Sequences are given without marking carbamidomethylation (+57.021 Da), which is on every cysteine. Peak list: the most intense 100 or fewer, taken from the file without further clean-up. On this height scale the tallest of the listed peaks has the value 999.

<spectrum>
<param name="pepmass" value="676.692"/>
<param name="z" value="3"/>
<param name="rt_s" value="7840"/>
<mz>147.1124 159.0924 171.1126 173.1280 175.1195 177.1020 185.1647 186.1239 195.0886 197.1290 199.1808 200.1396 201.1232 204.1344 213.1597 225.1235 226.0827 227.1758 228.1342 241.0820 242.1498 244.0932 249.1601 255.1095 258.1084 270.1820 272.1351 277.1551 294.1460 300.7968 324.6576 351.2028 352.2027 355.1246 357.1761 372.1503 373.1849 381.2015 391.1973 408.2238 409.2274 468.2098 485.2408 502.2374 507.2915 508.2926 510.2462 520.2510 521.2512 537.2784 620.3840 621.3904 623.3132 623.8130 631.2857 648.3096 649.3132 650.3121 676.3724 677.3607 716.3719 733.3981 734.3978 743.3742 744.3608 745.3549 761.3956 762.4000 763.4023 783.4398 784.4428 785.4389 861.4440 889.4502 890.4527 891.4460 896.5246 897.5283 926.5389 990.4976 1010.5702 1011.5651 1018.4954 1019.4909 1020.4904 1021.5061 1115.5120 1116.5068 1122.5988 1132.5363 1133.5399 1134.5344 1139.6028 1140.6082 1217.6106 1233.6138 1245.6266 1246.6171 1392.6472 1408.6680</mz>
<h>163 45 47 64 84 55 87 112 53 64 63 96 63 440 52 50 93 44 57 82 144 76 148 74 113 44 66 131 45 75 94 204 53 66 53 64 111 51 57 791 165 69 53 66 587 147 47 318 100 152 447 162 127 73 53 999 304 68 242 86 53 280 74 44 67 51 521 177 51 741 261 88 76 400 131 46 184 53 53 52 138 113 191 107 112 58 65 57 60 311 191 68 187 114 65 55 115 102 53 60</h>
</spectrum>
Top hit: DRTFQLQENLYLVGFGK (99%)
Taxon: Rattus norvegicus
Marked peaks:
y1	147.1124
internal LV-CO	185.1647
y2-H2O	186.1239
internal NL-CO	200.1396
y2	204.1344
internal LV	213.1597
internal EN-H2O	226.0827
internal NL	228.1342
internal QL	242.1498
internal EN	244.0932
internal LY-CO	249.1601
b2-NH3	255.1095
internal QE	258.1084
internal LVG	270.1820
b2	272.1351
internal LY	277.1551
b5^2+	324.6576
y3	351.2028
y3 M+1	352.2027
internal ENL	357.1761
internal QEN	372.1503
b3	373.1849
b6^2+	381.2015
y4-NH3	391.1973
y4	408.2238
y4 M+1	409.2274
b4-H2O	502.2374
y5	507.2915
y5 M+1	508.2926
b4	520.2510
b4 M+1	521.2512
y6	620.3840
y6 M+1	621.3904
b10^2+	623.3132
b10^2+ M+1	623.8130
b5-NH3	631.2857
b5	648.3096
b5 M+1	649.3132
b5 M+2	650.3121
a6	733.3981
a6 M+1	734.3978
b6-H2O	743.3742
b6-NH3	744.3608
b6	761.3956
b6 M+1	762.4000
b6 M+2	763.4023
y7	783.4398
y7 M+1	784.4428
y7 M+2	785.4389
b7	889.4502
b7 M+1	890.4527
y8	896.5246
y8 M+1	897.5283
a8	990.4976
y9	1010.5702
y9 M+1	1011.5651
b8	1018.4954
b8 M+1	1019.4909
b8 M+2	1020.4904
b9-NH3	1115.5120
b9-NH3 M+1	1116.5068
y10-NH3	1122.5988
b9	1132.5363
b9 M+1	1133.5399
b9 M+2	1134.5344
y10	1139.6028
y10 M+1	1140.6082
b10	1245.6266
b11	1408.6680

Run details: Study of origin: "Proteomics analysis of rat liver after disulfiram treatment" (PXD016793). The biological material was derived from Rattus norvegicus. Recorded for this sample: strain: Sprague-Dawley; material: liver; treatment: disulfiram; dose: 100 mg/kg body weight; medium: standard diet; time: 12 weeks. Protease for the digest: trypsin. Instrument = Q Exactive; fragmentation = HCD.